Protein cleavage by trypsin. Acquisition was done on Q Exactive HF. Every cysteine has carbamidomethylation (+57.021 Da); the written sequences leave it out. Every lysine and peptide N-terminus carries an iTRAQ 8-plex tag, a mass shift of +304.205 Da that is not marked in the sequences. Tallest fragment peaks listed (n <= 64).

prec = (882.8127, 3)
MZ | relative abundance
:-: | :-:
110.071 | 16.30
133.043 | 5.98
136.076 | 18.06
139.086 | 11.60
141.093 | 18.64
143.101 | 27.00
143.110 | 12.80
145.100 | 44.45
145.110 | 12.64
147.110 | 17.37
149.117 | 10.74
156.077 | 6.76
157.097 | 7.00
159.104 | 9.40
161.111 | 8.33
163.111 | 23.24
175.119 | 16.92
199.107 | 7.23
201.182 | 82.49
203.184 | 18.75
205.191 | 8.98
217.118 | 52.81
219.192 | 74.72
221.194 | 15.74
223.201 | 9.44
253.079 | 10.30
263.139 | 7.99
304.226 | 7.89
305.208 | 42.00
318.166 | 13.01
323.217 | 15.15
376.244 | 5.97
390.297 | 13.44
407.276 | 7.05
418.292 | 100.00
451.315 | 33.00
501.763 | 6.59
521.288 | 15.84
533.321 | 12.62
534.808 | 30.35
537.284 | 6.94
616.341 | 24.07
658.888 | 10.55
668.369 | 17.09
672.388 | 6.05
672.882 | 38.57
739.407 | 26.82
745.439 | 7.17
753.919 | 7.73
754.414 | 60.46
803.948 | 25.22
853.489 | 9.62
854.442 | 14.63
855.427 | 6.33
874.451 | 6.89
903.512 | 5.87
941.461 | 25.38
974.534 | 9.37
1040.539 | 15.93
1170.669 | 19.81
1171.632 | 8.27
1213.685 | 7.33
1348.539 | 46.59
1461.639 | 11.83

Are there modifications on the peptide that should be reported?
Yes. Modification entry: deamidation on N11.

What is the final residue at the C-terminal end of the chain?
Lysine (K)

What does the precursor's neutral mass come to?
Result 2645.416 Da; calc: (m/z − 1.00728) × 3.

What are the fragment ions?
y1+ +K (451.315), y3+ +GC (668.369), y4+ +A (739.407), y5+ +N(deam) (854.442), y6+ +S (941.461), y7+ +V (1040.539), b2+ +TD (521.288), b4++ +KD (534.808), b5++ +Y (616.341), b6++ +L (672.882), b7++ +Y (754.414), b8++ +V (803.948), b9++ +V (853.489), b5-H2O+ (1213.685), immonium C(cam) (133.043), immonium Y (136.076)

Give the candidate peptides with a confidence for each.
TDKDYLYVVSN(deam)AGCK
Conf.: confident
Other contenders: none close

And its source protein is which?
Aminomethyltransferase (C7M84_020794, A0A3R7LS18), residues 134 to 148.

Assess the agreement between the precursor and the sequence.
By calculation the m/z is 882.8119, which means an error of +0.9 ppm.